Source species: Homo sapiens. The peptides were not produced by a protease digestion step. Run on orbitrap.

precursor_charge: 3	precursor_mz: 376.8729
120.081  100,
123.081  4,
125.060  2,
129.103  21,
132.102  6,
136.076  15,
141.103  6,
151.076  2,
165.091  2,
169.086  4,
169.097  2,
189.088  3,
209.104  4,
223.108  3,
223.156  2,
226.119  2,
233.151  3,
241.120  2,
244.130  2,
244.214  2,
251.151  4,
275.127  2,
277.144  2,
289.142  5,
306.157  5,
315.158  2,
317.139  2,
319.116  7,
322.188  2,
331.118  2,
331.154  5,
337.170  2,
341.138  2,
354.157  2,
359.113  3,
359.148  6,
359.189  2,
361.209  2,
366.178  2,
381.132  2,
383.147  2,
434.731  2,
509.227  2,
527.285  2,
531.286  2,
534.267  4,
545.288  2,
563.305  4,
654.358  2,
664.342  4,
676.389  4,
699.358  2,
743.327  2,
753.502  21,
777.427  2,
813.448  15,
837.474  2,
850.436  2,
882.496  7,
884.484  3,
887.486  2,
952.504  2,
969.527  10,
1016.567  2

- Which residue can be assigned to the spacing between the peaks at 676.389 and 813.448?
  They sit 137.059 apart, and that matches histidine (H) (residue mass 137.059).

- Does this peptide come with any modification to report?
  None to report.

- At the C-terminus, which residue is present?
  That is leucine or isoleucine (L/I).

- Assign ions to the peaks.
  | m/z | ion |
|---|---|
| 120.081 | imm. F |
| 132.102 | y1 |
| 233.151 | y2 |
| 306.157 | int(PAH) |
| 322.188 | int(AHL) |
| 366.178 | int(HLD) |
| 534.267 | int(PAHLD) |
| 563.305 | y5 |
| 676.389 | y6 |
| 813.448 | y7 |
| 884.484 | y8 |

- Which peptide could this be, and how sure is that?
  FPAHLDKSTL
Conf.: almost certain
Could also be: nothing close

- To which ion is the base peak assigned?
  The ion observed at m/z 120.081 is imm. F. It represents the immonium ion of phenylalanine.

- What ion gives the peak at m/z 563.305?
  m/z: 563.305 | Ion: y5 | Description: the last 5 residues (DKSTL), charge 1+

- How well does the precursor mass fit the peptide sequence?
  From the calculated m/z, 376.8731, an error of -0.6 ppm follows.

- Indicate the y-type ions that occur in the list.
  y1, y2, y5, y6, y7 and y8.